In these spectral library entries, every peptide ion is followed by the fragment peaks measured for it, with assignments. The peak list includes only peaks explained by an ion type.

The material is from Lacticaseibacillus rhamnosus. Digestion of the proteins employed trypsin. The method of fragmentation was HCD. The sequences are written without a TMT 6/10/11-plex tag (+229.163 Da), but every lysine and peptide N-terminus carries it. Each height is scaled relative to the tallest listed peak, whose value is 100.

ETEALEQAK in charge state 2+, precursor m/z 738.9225
230.1702 100 cleaved tag
359.2129 42 b1
376.2748 34 y1
447.3133 29 y2
575.3734 27 y3
589.3033 32 b3
660.3414 30 b4
704.4096 35 y4
729.9148 34 precursor-H2O 2+
888.5320 29 y6
902.4727 28 b6
1017.5787 24 y7
1030.5199 31 b7
Confidence: 0.99

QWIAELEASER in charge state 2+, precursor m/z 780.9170
175.1192 54 y1
230.1700 100 cleaved tag
330.2339 26 a1
358.2296 99 b1
462.2321 35 y4
544.3084 55 b2
657.3938 45 b3
704.3582 28 y6
771.9044 25 precursor-H2O 2+
772.4097 36 precursor-NH3 2+
857.4736 57 b5
904.4379 43 y8
970.5602 27 b6
1017.5217 29 y9
1099.6039 41 b7
1203.6016 49 y10
Confidence: 0.99

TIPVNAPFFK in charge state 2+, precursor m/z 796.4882
230.1703 52 cleaved tag
331.2183 81 b1
376.2770 24 y1
416.3063 44 a2
426.2922 14 b2-H2O
444.3023 100 b2
523.3438 23 y2
640.4162 12 b4
754.4680 19 b5
767.4685 76 y4
825.5054 21 b6
838.5009 19 y5
952.5432 24 y6
1148.6721 88 y8
Confidence: 0.99